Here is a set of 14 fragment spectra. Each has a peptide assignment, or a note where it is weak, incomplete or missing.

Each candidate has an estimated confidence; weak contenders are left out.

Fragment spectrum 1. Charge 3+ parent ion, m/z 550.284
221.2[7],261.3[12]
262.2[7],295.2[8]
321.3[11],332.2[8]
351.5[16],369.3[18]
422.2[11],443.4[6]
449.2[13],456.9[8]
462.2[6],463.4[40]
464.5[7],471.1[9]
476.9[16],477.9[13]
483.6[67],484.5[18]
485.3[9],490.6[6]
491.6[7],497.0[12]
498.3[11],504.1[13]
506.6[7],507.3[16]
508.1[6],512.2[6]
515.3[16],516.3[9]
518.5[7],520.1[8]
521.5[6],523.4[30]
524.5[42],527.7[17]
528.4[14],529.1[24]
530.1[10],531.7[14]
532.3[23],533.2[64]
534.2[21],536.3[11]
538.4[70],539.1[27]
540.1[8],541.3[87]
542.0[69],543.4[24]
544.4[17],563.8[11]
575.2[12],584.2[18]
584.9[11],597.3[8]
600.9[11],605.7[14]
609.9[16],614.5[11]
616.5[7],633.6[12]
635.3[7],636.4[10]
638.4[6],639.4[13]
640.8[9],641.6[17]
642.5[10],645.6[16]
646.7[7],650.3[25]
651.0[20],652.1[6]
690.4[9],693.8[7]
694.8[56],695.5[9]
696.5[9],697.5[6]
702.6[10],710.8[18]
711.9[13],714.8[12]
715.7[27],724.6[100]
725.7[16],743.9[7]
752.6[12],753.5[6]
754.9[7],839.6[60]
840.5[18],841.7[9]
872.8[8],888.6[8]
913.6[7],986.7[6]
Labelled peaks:
332.2,b3-H2O+
422.2,y4+
456.9,b9++
463.4,b4+
464.5,b4+ isotope
507.3,b10++
523.4,y5+
563.8,b11++
614.5,b12++
636.4,y6+
650.3,b13++ or y13++
Likeliest peptide: DSFLAHLGATLTAGM[Oxidation]K
Confidence: about even, 45%

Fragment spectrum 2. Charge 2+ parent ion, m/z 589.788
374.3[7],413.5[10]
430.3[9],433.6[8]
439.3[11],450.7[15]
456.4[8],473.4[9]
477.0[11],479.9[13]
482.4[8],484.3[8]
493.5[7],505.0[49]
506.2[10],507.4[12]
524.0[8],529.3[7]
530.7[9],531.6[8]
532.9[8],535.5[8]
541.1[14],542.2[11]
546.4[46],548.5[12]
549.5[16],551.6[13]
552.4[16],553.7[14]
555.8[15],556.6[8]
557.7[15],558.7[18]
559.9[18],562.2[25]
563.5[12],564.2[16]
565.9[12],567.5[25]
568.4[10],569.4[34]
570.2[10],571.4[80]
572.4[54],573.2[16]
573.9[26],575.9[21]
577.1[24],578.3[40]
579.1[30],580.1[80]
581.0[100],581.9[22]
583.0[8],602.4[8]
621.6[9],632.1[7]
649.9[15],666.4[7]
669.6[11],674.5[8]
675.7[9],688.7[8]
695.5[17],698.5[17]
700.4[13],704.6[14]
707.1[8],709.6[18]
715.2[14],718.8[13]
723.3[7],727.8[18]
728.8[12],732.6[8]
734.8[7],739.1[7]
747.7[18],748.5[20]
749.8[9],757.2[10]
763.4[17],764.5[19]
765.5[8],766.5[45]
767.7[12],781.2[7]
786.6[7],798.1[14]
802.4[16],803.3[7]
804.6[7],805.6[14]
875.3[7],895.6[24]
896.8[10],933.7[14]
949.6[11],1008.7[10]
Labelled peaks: -
Likeliest peptide: no confident match

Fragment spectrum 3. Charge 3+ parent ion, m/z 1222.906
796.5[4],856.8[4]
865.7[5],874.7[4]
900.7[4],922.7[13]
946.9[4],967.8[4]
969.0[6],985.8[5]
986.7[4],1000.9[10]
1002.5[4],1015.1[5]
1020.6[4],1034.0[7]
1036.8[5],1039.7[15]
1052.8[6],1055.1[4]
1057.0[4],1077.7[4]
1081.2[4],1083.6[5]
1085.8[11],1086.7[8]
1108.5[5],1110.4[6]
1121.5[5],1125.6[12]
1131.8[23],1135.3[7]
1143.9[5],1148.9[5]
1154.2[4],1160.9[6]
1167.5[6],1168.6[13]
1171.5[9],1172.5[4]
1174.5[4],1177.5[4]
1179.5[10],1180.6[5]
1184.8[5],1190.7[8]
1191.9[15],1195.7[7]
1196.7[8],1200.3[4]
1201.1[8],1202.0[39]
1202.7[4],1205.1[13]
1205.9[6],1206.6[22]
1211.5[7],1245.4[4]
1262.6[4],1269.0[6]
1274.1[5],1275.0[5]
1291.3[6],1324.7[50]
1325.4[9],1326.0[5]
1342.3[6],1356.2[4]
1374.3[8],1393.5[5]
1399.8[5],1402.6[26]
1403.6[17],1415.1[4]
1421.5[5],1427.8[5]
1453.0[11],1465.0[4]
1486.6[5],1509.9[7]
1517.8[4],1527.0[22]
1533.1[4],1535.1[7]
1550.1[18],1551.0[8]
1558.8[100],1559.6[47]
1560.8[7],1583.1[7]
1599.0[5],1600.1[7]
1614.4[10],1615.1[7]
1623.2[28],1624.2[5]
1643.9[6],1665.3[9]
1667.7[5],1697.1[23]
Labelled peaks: -
Likeliest peptide: no confident match

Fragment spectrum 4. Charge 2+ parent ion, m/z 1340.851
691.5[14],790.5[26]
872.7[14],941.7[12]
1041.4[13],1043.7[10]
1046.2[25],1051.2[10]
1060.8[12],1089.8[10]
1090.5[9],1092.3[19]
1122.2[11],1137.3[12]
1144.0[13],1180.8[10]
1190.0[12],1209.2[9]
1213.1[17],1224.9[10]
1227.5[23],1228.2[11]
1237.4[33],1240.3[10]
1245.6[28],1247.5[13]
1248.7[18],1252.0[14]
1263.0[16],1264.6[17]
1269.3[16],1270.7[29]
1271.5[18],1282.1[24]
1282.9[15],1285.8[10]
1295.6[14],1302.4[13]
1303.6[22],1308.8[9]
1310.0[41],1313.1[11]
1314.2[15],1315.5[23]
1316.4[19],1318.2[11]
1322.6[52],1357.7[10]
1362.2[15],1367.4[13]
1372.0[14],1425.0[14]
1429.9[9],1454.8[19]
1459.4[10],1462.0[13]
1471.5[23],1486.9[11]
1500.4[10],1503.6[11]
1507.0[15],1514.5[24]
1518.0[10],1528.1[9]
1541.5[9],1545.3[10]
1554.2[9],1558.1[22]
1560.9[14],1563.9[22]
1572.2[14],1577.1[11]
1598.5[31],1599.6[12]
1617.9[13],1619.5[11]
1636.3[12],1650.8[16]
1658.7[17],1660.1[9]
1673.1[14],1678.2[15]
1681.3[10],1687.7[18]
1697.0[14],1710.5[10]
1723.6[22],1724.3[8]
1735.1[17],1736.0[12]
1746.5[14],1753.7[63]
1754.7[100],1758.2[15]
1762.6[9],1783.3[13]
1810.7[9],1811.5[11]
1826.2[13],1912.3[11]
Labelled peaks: -
Likeliest peptide: no peptide assigned

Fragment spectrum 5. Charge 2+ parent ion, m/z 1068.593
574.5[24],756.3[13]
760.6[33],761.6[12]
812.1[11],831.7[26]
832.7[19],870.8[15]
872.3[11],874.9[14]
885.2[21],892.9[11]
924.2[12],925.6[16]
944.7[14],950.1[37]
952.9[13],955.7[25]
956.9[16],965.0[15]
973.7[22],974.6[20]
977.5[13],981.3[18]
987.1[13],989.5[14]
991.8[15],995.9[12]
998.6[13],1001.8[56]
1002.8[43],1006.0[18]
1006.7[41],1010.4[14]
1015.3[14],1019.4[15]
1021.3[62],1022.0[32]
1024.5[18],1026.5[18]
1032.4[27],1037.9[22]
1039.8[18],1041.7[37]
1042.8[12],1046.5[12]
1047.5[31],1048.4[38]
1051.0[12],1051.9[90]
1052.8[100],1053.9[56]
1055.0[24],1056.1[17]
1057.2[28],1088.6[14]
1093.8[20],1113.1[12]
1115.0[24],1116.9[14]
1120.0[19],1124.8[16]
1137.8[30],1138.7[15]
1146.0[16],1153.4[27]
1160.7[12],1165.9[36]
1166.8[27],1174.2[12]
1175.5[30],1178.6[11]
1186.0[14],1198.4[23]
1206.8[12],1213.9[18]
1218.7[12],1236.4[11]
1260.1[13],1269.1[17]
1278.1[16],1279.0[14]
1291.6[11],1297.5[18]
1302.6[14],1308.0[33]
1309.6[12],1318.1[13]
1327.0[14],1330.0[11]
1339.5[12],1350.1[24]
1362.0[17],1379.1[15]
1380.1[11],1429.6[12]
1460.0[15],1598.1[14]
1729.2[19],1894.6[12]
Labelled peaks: -
Likeliest peptide: not identified

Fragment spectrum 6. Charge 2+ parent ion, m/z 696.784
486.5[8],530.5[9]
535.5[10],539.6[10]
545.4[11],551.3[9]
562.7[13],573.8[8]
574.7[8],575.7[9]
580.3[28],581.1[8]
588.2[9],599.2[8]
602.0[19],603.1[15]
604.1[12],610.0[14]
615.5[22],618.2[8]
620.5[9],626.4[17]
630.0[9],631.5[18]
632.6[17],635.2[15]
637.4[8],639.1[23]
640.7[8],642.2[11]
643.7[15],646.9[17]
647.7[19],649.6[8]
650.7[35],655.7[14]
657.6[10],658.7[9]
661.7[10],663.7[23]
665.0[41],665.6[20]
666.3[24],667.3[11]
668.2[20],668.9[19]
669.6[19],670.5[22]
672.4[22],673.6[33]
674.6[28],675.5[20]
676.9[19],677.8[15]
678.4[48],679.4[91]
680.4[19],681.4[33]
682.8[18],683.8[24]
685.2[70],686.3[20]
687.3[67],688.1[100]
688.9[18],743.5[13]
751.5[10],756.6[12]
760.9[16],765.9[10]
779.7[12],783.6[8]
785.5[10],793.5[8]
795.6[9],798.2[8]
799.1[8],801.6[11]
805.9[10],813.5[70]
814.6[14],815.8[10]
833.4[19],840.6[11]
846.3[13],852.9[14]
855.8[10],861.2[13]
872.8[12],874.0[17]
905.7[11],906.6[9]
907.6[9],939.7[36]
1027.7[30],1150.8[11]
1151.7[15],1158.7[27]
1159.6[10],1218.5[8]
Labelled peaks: -
Likeliest peptide: not identified

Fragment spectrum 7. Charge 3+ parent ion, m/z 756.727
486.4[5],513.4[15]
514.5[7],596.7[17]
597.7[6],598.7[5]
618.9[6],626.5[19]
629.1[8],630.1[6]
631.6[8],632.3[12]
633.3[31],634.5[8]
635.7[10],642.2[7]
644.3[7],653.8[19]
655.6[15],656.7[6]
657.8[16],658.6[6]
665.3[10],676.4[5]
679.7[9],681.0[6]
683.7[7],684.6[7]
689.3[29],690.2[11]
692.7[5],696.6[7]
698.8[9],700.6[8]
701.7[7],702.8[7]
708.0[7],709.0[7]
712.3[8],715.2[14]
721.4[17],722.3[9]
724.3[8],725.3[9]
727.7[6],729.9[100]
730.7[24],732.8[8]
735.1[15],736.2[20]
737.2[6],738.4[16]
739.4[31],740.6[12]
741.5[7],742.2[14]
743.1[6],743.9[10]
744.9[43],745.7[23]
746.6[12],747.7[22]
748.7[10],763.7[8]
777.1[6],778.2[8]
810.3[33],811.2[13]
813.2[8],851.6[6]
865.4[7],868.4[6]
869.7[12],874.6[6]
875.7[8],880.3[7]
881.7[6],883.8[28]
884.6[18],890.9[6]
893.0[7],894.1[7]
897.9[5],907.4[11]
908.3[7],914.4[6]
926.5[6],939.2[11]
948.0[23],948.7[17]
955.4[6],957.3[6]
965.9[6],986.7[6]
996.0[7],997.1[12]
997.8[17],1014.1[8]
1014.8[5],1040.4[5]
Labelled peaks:
513.4,y4+
514.5,y4+ isotope
596.7,y10++
626.5,y5+
632.3,b5-H2O+ or y16+++
633.3,b5-NH3+
810.3,y14++
883.8,y15++
997.1,y17++
Likeliest peptide: QFVQM[Oxidation]IEANPAM[Oxidation]LHLPQLR
Confidence: more likely than not, 70%

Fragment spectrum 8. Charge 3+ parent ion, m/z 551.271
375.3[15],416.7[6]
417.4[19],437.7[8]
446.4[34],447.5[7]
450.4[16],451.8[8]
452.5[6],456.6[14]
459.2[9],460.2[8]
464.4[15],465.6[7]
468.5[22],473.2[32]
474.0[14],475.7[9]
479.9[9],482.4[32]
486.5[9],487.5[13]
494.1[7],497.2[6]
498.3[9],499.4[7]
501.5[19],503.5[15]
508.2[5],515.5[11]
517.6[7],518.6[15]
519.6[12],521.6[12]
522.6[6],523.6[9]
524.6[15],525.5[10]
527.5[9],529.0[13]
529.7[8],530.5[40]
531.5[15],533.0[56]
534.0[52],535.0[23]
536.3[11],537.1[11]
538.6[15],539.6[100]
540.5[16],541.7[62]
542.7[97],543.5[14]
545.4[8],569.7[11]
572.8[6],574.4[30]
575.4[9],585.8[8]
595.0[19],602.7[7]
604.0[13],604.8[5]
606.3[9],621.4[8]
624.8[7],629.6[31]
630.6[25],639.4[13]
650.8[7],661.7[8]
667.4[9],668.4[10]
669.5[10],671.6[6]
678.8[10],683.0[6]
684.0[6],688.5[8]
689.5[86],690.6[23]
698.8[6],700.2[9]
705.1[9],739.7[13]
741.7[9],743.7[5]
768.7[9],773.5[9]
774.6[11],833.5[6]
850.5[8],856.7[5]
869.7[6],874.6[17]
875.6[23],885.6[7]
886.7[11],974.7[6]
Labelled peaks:
375.3,y3+
446.4,y4+
447.5,y4+ isotope
452.5,y9++
482.4,b8++
539.6,b9++
569.7,y11++
574.4,y6+
575.4,y6+ isotope
604.0,b11++
639.4,b12++
689.5,y7+
690.6,y7+ isotope
739.7,b14++
850.5,b7+
Likeliest peptide: EKEQSM[Oxidation]TIDGAAISR
Confidence: highly likely, 85%
Matched intensity: 25%

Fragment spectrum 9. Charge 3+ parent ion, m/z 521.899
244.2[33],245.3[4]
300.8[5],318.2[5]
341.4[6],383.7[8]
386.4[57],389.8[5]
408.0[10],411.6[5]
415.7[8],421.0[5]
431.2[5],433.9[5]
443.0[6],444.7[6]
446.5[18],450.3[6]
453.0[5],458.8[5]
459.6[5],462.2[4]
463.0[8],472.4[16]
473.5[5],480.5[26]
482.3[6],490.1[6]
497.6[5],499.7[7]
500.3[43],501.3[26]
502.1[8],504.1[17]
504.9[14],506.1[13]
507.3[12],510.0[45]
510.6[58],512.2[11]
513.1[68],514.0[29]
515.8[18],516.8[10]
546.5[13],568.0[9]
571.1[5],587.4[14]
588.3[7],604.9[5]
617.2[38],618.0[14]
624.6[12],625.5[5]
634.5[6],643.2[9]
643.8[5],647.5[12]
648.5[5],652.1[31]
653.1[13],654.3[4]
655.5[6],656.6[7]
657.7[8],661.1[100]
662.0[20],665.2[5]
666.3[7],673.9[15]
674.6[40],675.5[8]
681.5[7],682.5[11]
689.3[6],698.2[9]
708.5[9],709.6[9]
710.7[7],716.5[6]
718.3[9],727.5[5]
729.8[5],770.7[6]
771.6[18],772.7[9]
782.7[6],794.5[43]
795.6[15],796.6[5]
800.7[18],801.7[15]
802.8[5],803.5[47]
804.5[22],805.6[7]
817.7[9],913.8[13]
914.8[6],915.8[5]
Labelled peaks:
244.2,y2+
480.5,y8++
617.2,y10++
661.1,b11++
674.6,y11++
718.3,y12++
Likeliest peptide: ESDWSEDDLKDPK
Confidence: more likely than not, 75%

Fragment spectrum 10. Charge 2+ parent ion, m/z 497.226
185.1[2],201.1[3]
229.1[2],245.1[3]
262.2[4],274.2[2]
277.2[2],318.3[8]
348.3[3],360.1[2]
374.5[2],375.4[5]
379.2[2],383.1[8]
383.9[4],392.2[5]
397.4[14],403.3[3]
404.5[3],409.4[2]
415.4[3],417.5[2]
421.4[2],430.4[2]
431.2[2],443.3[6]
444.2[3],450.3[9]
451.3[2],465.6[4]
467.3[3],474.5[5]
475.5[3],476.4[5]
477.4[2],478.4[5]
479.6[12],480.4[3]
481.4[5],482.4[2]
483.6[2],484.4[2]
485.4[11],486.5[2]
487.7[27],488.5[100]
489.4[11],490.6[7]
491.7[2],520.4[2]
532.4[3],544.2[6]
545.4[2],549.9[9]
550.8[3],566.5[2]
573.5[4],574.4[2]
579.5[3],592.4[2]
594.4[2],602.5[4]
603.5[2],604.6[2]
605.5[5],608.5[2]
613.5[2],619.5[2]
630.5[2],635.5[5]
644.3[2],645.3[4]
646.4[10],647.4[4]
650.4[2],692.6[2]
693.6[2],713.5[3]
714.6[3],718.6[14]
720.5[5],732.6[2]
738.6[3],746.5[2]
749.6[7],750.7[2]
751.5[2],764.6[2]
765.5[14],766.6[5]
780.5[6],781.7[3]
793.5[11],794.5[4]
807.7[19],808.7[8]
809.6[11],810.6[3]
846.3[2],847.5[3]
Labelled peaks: -
Likeliest peptide: unidentified

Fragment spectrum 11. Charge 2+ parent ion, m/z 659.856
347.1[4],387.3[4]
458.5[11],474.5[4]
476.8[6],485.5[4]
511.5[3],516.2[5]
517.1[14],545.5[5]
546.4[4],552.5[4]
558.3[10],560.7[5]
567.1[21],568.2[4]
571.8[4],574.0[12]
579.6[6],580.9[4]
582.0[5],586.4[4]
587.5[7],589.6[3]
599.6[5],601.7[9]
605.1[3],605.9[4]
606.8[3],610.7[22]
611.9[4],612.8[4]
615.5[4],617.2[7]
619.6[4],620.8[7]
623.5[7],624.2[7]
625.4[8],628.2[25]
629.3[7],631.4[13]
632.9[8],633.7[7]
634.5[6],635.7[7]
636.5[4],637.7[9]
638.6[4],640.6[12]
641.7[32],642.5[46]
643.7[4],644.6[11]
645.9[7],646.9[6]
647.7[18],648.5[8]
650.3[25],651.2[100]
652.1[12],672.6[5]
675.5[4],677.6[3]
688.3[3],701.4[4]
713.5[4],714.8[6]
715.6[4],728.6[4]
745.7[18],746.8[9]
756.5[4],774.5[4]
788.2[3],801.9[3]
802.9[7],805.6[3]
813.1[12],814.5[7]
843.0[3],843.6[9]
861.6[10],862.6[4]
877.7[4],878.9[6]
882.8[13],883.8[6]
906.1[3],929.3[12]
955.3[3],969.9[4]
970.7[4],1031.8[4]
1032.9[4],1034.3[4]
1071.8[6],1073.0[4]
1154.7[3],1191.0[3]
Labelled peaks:
458.5,y4+
545.5,y5+
567.1,y10++
601.7,y11-H2O++
610.7,y11++
644.6,y6+
651.2,p-H2O++
675.5,b6+
728.6,y7-NH3+
745.7,y7+
746.8,y7+ isotope
756.5,b7-H2O+
774.5,b7+
843.6,b8-H2O+
861.6,b8+
862.6,b8+ isotope
882.8,y8+
883.8,y8+ isotope
1071.8,b10+
1073.0,b10+ isotope
1154.7,b11-H2O+
Likeliest peptide: VSYSHTVSPLTK
Confidence: highly likely, 95%
Matched intensity: 33%
Taxon: Selaginella moellendorffii

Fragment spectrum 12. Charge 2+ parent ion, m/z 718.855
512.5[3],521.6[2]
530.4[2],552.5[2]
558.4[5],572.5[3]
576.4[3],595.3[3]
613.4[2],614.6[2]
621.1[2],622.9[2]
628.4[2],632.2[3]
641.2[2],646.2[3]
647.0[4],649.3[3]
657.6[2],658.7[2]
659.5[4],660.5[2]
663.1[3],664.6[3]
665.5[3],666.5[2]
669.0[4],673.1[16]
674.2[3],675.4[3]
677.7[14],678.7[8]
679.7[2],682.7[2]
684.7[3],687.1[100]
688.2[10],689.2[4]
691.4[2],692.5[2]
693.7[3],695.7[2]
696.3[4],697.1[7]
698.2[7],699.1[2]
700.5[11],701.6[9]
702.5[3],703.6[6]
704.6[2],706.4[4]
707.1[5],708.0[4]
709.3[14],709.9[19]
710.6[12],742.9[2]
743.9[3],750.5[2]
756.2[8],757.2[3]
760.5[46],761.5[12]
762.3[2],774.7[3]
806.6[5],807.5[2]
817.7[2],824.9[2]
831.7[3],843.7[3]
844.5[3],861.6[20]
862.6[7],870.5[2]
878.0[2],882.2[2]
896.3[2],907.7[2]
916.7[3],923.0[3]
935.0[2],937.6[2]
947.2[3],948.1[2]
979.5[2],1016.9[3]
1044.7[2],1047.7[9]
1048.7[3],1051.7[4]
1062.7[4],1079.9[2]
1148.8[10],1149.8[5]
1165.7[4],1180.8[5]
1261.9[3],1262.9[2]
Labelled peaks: -
Likeliest peptide: none found

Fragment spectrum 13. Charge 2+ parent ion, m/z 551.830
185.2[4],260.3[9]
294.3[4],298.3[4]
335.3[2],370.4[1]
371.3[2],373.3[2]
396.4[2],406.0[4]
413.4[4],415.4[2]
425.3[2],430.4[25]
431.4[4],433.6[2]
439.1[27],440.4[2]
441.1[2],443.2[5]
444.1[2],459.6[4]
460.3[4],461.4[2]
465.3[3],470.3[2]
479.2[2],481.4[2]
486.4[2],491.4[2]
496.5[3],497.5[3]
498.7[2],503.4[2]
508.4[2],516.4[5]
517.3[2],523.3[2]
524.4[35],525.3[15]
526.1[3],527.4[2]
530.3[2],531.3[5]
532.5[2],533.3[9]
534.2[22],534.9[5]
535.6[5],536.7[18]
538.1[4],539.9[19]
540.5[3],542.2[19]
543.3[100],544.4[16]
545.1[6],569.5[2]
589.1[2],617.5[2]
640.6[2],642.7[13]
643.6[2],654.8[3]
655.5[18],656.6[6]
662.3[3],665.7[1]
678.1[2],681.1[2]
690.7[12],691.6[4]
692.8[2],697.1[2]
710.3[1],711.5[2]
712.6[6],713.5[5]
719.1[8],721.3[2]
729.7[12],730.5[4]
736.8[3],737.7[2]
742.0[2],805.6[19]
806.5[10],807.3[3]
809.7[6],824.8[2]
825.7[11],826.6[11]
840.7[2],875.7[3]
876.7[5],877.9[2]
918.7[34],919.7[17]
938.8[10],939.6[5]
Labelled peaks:
260.3,y2+
413.4,y4-NH3+
430.4,y4+
431.4,y4+ isotope
439.1,y8++
443.2,b4-H2O+
444.1,b4-H2O+ isotope
642.7,y6+
643.6,y6+ isotope
655.5,b6-H2O+
656.6,b6-H2O+ isotope
729.7,y7+
825.7,b8-H2O+
876.7,y8+
877.9,y8+ isotope
Likeliest peptide: EPFSVLGLLK
Confidence: highly likely, 95%
Matched intensity: 21%

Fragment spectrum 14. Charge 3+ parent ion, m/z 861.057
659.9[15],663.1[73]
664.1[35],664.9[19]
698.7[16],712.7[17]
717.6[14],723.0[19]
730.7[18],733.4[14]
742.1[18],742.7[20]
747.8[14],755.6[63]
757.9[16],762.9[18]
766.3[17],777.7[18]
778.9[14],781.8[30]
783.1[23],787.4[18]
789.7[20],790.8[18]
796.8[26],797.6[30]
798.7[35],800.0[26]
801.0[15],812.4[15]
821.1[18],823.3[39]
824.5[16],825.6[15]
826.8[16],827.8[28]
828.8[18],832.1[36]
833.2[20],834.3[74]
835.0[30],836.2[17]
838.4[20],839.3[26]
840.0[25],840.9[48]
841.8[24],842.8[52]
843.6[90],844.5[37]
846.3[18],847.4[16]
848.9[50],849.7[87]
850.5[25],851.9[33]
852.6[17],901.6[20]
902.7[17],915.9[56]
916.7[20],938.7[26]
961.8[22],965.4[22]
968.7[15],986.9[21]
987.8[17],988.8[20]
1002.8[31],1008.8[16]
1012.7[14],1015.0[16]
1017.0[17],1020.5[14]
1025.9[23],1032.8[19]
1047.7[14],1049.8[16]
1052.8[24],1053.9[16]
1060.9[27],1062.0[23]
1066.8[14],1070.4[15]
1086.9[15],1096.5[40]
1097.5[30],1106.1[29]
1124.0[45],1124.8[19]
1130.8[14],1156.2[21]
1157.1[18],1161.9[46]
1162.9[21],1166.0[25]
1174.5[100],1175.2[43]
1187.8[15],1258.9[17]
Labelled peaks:
742.1,y14++
798.7,y15++
832.1,y23+++ or b17-H2O++
839.3,b8+
840.9,b17++
915.9,y17++
1124.0,y21++
1174.5,y22++
Likeliest peptide: SFTDDSVSFLSHAGGATDYYDAVR
Confidence: about even, 45%

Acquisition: The sample comes from Selaginella moellendorffii. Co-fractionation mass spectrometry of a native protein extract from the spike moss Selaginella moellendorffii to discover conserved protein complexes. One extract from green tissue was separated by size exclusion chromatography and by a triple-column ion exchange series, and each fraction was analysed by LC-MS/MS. Peptides were generated by digestion with trypsin. MS/MS acquired on Orbitrap Fusion Lumos. MS2 resolution: low (0.5 m/z tolerance).